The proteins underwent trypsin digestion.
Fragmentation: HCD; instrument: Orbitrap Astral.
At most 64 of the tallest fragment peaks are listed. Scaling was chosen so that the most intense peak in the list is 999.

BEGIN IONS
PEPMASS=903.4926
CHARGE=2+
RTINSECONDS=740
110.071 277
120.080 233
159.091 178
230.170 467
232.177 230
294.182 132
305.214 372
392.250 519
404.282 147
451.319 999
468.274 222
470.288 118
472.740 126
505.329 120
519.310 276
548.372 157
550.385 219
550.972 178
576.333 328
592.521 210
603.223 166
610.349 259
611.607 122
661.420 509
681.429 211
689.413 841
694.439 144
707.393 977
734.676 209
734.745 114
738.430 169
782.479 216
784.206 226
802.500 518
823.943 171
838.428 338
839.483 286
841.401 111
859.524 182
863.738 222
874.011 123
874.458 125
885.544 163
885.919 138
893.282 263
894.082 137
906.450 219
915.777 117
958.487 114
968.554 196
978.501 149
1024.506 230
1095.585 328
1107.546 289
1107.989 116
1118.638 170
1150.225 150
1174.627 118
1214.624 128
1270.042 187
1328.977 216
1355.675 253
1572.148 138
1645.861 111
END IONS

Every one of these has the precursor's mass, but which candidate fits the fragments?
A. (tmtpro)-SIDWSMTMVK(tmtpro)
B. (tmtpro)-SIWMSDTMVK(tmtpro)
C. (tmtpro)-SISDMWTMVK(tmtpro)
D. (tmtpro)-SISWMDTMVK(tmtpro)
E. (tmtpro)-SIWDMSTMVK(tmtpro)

C fits best.

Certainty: 99%
Identified fragments: y1+ (451.319), b4+ (707.393), b1+ (392.250), whole tag (305.214), b5+ (838.428), b7-H2O+ (1107.546), b9+ (1355.675), b6+ (1024.506), y2+ (550.385), y4+ (782.479), y3+ (681.429), y5+ (968.554), imm. W (159.091), y7+ (1214.624), b2+ (505.329)